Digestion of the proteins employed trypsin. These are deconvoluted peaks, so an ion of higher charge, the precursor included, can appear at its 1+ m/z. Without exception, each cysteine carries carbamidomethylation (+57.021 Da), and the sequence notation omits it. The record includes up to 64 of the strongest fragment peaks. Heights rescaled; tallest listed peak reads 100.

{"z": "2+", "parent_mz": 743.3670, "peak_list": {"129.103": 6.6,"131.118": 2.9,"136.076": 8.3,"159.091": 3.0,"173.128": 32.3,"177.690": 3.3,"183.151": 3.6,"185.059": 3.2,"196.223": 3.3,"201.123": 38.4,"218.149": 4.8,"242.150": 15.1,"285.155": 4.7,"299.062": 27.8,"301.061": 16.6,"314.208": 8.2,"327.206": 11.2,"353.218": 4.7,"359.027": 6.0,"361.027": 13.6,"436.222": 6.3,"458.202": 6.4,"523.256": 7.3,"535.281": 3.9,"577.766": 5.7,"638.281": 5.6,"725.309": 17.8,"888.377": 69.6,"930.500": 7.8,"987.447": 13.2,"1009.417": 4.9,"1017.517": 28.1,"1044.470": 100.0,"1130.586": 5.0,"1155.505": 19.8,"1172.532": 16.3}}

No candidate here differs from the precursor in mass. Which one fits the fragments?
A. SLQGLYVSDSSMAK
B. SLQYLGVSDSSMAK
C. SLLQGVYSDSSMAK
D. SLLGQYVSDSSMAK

SLLQGVYSDSSMAK, candidate C.

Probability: 99%
Annotation: y10 = 1044.470; y8 = 888.377; b2 = 201.123; a2 = 173.128; y11-NH3 = 1155.505; y7 = 725.309; y11 = 1172.532; internal LQ = 242.150; y9 = 987.447; immonium Y = 136.076; b3 = 314.208; y5 = 523.256; y1-H2O = 129.103; y4 = 436.222; y11-H2O^2+ = 577.766; y6 = 638.281; y2 = 218.149; internal QGV = 285.155